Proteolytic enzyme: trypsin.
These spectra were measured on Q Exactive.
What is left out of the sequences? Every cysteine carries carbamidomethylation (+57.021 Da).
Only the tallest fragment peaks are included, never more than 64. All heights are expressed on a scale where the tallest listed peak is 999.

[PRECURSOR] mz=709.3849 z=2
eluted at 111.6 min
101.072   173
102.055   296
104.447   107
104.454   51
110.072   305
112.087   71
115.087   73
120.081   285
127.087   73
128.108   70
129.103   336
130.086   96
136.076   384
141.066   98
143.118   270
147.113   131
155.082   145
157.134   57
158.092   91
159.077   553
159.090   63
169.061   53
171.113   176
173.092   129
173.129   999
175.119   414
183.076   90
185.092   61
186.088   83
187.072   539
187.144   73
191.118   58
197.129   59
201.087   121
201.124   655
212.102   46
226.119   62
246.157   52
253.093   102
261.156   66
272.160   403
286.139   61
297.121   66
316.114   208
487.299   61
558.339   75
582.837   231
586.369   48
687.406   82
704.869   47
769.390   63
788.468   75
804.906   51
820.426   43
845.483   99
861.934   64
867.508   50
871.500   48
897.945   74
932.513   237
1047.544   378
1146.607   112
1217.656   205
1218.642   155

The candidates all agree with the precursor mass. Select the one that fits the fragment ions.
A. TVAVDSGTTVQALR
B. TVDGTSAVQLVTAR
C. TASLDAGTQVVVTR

A, namely TVAVDSGTTVQALR.

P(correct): 99%
What each peak is: 175.12 = y1; 487.30 = y4; 586.37 = y5; 687.41 = y6; 788.47 = y7; 845.48 = y8; 932.51 = y9; 1047.54 = y10; 1146.61 = y11; 1217.66 = y12; 201.12 = b2; 272.16 = b3; 158.09 = y1-NH3; 173.13 = a2; 286.14 = AVD internal; 101.07 = immonium Q; 112.09 = immonium R-NH3